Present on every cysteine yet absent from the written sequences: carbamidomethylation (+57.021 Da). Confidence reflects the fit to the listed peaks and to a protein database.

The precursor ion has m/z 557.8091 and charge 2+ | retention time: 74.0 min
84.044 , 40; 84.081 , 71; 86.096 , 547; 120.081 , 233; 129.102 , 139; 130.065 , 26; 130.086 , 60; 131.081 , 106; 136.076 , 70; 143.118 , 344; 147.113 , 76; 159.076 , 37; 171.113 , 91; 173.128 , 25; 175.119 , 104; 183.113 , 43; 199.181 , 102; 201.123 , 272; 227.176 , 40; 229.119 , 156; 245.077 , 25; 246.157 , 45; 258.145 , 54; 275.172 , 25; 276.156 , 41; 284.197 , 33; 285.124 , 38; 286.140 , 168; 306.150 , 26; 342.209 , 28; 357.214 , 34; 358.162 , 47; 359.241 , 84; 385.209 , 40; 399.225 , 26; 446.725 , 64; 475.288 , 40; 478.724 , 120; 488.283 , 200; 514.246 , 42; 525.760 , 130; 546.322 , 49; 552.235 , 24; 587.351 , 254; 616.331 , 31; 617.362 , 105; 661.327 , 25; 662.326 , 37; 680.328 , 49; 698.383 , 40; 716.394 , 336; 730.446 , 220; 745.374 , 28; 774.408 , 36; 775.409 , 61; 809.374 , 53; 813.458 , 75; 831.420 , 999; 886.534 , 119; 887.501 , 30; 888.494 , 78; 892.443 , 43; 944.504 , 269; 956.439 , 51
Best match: GLIDEVELAR (99%)
Formula: C48H83N13O17; Intensity explained: 59%; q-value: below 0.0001; Observed mass: 1113.604 Da
Explained peaks:
- imm E-H2O, 84.04
- imm L/I, 86.10
- a2, 143.12
- b2, 171.11
- y1, 175.12
- int LI-CO, 199.18
- int ID-CO, 201.12
- int LI, 227.18
- int ID, 229.12
- int DE, 245.08
- y2, 246.16
- b3, 284.20
- int IDE, 358.16
- y3, 359.24
- b4, 399.23
- y4, 488.28
- y5, 587.35
- y6-H2O, 698.38
- y6, 716.39
- y7, 831.42
- y8, 944.50

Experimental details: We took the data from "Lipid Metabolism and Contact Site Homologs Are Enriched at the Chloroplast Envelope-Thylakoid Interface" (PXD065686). Sample origin: Lathyrus oleraceus. Sample details: material: chloroplast membrane fraction; extract: sucrose gradient membrane fraction, in-gel tryptic digest. Protein digestion was performed with trypsin. Which instrument? Orbitrap Eclipse.